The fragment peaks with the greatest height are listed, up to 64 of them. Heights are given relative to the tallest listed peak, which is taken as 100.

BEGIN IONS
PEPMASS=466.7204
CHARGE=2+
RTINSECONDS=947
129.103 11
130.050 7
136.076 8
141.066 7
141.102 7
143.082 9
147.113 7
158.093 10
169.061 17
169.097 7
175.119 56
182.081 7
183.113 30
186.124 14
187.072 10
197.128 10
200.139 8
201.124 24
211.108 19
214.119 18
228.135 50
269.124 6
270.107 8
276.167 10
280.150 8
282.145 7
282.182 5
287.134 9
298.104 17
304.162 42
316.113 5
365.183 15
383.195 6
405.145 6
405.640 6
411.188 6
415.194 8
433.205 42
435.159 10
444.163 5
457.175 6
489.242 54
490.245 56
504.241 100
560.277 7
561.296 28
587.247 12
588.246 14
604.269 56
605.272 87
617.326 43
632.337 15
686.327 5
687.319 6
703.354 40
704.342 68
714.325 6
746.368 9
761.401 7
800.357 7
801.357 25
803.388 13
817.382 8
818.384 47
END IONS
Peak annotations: 175.119 -> y1 | 304.162 -> y2 | 433.205 -> y3 | 504.241 -> y4 | 617.326 -> y5 | 746.368 -> y6 | 803.388 -> y7 | 187.072 -> b2 | 316.113 -> b3 | 158.093 -> y1-17 | 287.134 -> y2-17 | 415.194 -> y3-18 | 169.061 -> b2-18 | 298.104 -> b3-18 | 411.188 -> b4-18
Best hit: EGELAEER, 99%
Modified residues: none
Precursor error: +1.7 ppm
Intensity explained: 30%
Bonds covered: 7 of 7
Order not fixed by the main ion series: none

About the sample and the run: The sample was sourced from Moorella thermoacetica ATCC 39073. Recorded for this sample: strain: ATCC 39073. Peptides were generated by digestion with trypsin. Mass spectrometer: Orbitrap Fusion Lumos. Fragmentation method: HCD.